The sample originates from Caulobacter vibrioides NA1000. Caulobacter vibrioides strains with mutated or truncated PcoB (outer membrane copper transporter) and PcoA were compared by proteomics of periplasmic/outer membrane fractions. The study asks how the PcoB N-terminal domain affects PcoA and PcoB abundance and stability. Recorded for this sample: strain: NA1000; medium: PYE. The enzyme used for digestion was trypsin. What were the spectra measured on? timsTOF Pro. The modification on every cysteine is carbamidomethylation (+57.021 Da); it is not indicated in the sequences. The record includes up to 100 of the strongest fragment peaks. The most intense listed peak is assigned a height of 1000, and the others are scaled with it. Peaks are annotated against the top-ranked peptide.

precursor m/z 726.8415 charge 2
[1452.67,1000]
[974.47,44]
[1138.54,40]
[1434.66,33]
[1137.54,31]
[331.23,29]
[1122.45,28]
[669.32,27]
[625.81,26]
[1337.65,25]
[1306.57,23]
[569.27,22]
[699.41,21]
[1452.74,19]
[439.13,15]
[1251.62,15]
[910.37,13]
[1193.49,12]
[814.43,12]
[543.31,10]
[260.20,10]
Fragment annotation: 260.20 is y2 | 331.23 is y3 | 439.13 is internal YCD | 543.31 is y5 | 569.27 is y9²⁺ | 625.81 is y10²⁺ | 669.32 is y11²⁺ | 699.41 is y6 | 814.43 is y7 | 910.37 is b7 | 974.47 is y8 | 1122.45 is b9 | 1137.54 is y9 | 1138.54 is y9+i | 1193.49 is b10 | 1306.57 is b11 | 1337.65 is y11 | 1452.67 is precursor
Proposed peptide: DSLYCDRPDALK
Estimated confidence: 99%
Calculated monoisotopic mass: 1451.6715 Da | Intensity explained: 95% | Backbone bonds with an ion: 10 of 11 | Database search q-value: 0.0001 | From protein: Isoleucine--tRNA ligase (ileS, Q9AAA5) | Protein positions: 773-784 | Precursor neutral mass: 1451.668 Da